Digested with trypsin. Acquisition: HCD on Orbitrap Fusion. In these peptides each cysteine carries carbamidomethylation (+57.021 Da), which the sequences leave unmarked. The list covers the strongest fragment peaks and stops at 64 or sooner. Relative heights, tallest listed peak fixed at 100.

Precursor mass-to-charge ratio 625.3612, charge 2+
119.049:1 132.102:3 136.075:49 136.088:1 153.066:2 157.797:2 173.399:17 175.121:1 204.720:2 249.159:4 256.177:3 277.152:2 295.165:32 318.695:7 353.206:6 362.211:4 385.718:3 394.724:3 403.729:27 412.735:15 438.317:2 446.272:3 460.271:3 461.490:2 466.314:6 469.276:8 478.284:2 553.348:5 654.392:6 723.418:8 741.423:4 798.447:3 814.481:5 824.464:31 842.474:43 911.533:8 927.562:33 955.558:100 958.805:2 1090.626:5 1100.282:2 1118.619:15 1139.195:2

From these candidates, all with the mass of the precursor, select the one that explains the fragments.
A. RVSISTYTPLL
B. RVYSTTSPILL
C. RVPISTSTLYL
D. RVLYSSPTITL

Option C, RVPISTSTLYL. Per candidate, the matched b and y ions number 3 for A, 3 for B, 11 for C and 3 for D.

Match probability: 99%
What each peak is: [(132.10, "y_1 +L"), (295.17, "y_2 +Y"), (256.18, "b_2 +RV"), (466.31, "b_4 +PI"), (553.35, "b_5 +S"), (654.39, "b_6 +T"), (741.42, "b_7 +S"), (842.47, "b_8 +T"), (955.56, "b_9 +L"), (478.28, "b_9^2+"), (1118.62, "b_10 +Y"), (277.15, "y_2-H2O"), (318.70, "b_6-H2O^2+"), (723.42, "b_7-H2O"), (362.21, "b_7-H2O^2+"), (824.46, "b_8-H2O"), (412.74, "b_8-H2O^2+"), (469.28, "b_9-H2O^2+"), (438.32, "a_4"), (814.48, "a_8"), (927.56, "a_9"), (1090.63, "a_10"), (136.08, "Y immonium")]